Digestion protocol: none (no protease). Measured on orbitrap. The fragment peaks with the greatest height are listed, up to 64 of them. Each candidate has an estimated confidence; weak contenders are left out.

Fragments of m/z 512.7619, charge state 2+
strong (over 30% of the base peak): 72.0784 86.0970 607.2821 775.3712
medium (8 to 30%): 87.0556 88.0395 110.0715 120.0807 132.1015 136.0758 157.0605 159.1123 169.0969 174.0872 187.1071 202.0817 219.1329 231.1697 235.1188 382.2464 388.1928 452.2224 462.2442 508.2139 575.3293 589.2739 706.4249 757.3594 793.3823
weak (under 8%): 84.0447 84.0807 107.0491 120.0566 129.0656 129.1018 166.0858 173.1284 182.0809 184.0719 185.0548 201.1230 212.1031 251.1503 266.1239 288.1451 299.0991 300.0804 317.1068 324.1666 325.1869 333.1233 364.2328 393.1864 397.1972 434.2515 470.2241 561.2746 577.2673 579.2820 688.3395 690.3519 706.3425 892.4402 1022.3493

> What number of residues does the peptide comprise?
The peptide is 9 residues long.

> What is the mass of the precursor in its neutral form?
Take the m/z, subtract 1.00728, multiply what remains by 2, and you get 1023.509 Da.

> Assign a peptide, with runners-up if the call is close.
- SVHQPWASL	0.90

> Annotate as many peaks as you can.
{"immonium Q-NH3": 84.0447, "immonium L/I": 86.0970, "immonium H": 110.0715, "y1": 132.1015, "a2": 159.1123, "b2-H2O": 169.0969, "b2": 187.1071, "y2-H2O": 201.1230, "y2": 219.1329, "b3": 324.1666, "b4": 452.2224, "internal VHQP": 462.2442}

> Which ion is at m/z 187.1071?
That's b2 at m/z 187.1071, in other words the first 2 residues (SV), charge 1+.

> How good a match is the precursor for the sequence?
Theoretical m/z = 512.7642, thus error = -4.4 ppm.

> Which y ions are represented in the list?
y1 and y2.

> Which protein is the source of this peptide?
Activating signal cointegrator 1 (TRIP4, Q15650), residues 438 to 446.